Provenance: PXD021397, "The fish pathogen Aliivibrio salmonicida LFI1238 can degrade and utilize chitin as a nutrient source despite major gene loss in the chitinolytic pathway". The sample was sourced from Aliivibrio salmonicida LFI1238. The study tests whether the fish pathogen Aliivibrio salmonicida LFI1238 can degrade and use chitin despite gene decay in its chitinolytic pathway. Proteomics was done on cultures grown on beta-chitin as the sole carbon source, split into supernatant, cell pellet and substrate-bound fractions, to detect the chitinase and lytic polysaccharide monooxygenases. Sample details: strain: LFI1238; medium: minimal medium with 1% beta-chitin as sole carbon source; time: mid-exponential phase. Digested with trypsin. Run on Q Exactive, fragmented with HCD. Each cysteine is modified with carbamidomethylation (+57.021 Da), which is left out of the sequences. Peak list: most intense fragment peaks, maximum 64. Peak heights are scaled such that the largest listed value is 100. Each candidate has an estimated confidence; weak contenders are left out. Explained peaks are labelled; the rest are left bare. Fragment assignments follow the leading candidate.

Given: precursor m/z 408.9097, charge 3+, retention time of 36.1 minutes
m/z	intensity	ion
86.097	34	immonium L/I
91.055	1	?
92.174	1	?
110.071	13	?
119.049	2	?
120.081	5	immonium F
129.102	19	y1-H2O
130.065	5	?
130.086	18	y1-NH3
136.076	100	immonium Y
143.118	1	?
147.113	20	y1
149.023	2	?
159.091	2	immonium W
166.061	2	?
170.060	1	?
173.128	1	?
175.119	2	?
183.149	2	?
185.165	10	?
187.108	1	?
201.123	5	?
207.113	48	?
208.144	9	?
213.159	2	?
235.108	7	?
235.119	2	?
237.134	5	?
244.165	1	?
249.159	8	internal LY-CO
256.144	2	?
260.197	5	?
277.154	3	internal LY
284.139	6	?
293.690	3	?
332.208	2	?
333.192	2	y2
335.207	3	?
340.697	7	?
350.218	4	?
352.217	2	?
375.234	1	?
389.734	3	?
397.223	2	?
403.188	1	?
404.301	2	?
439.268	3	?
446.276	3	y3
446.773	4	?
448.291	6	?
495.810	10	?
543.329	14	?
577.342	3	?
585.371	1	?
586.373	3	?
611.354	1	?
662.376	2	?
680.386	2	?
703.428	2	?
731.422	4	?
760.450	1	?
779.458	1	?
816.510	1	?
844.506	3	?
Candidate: KLFNLYIWK [90%]
Modified residues: none; Theoretical neutral mass: 1223.7067 Da; Explained intensity: 48%; Cleavages seen: 3 of 8; Protein: Tyrosine--tRNA ligase (tyrS, B6EHW3); Observed mass: 1223.707 Da